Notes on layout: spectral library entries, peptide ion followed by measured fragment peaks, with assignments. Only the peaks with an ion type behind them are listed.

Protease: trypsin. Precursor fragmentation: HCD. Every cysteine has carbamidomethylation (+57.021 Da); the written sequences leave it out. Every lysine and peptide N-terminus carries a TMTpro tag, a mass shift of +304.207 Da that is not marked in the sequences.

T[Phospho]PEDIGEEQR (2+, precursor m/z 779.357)
730.37 <1000> = prec-98^2
1072.48 <669> = y9
303.18 <137> = y2
729.37 <79> = b4-98
846.39 <78> = y7
175.12 <55> = y1
618.28 <48> = y5
432.22 <43> = y3
770.35 <39> = prec-18^2
1054.47 <37> = y9-18
827.35 <35> = b4
305.21 <34> = cleaved tag
1157.56 <30> = b8-98
486.23 <27> = b1
286.15 <25> = y2-17
1028.52 <25> = b7-98
975.43 <23> = y8
1055.46 <20> = y9-17
Reliability: 0.99

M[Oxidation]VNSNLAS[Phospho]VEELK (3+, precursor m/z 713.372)
451.32 <1000> = y1
564.40 <381> = y2
822.48 <305> = y4
866.43 <258> = b5
693.44 <218> = y3
979.51 <119> = b6
1119.57 <116> = b8-98
305.21 <106> = cleaved tag
452.25 <98> = b1
804.47 <77> = y4-18
Reliability: 0.99